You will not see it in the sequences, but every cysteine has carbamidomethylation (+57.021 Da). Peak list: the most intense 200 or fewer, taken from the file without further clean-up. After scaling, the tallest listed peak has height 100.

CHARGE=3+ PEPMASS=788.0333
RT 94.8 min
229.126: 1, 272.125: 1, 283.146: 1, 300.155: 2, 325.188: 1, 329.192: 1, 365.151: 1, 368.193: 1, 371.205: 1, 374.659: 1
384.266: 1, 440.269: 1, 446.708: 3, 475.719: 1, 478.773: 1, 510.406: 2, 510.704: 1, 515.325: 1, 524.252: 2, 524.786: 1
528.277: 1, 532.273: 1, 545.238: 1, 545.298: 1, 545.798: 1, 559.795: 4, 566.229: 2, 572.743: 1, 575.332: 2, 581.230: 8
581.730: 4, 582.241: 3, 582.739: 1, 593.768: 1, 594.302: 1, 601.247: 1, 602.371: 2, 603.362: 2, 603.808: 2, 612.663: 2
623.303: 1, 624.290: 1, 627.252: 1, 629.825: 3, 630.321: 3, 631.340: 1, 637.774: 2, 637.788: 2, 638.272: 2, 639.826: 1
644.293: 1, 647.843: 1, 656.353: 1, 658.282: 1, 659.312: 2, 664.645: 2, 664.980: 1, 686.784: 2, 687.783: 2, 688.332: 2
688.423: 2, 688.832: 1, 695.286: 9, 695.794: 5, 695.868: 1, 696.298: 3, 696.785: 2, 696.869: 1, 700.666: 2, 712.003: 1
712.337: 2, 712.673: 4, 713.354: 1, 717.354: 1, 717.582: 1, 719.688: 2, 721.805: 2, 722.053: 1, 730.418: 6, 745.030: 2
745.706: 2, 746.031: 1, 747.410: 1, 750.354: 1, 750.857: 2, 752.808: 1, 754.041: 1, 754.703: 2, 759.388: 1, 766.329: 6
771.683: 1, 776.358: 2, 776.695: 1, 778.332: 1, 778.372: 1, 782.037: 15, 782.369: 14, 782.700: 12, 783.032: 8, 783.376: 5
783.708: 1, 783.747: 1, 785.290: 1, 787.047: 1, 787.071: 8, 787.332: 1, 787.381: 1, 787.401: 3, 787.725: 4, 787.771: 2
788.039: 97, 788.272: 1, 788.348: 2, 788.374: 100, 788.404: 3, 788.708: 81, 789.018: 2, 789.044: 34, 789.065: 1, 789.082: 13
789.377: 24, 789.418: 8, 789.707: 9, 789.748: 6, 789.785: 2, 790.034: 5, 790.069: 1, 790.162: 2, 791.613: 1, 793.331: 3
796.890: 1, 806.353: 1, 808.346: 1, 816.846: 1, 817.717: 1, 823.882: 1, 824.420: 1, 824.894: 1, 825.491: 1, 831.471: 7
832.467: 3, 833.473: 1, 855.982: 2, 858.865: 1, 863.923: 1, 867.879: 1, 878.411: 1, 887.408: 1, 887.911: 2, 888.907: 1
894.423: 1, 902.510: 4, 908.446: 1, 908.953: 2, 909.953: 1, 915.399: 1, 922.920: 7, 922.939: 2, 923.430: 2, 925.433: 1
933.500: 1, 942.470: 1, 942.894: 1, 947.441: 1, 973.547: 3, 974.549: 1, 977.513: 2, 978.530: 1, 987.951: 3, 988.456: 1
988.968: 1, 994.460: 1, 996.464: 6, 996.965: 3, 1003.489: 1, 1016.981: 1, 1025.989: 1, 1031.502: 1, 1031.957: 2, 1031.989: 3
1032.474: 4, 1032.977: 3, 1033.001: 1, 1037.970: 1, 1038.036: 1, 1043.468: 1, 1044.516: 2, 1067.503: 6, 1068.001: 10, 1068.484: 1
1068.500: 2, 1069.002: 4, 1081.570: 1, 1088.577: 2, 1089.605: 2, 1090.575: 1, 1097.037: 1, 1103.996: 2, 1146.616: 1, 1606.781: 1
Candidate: EVAAFAQFGSDLDAATQSLLNR, carrying a calcium ion in place of two protons (+37.947 Da) at an undetermined site - 40%
Interpreted peaks:
788.374	precursor(3+) M+1
788.039	precursor(3+)
788.708	precursor(3+) M+2
789.044	precursor(3+) M+3
782.037	precursor-18(3+)
782.369	precursor-18(3+) M+1
782.700	precursor-18(3+) M+2
1068.001	y20(2+) M+1
783.032	precursor-18(3+) M+3
831.471	y7
922.920	y17(2+)
730.418	y6
1067.503	y20(2+)
996.464	y18(2+)
902.510	y8
1069.002	y20(2+) M+3
712.673	y20(3+) M+2
1031.989	y19(2+)
973.547	y9
987.951	y18-17(2+)
996.965	y18(2+) M+1
923.430	y17(2+) M+1
300.155	b3
602.371	y5
1068.500	y20(2+) M+2
887.911	y16(2+) M+1
1088.577	y10
712.337	y20(3+) M+1
745.030	y21(3+)
878.411	y16-18(2+)
974.549	y9 M+1
712.003	y20(3+)
515.325	y4
717.354	b7
887.408	y16(2+)
988.456	y18-17(2+) M+1

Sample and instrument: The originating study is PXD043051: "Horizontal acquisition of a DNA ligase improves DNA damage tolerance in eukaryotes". The sample was obtained from Adineta vaga. Recorded for this sample: material: whole animal soluble protein extract. Digestion of the proteins employed trypsin. Acquisition instrument: timsTOF Pro.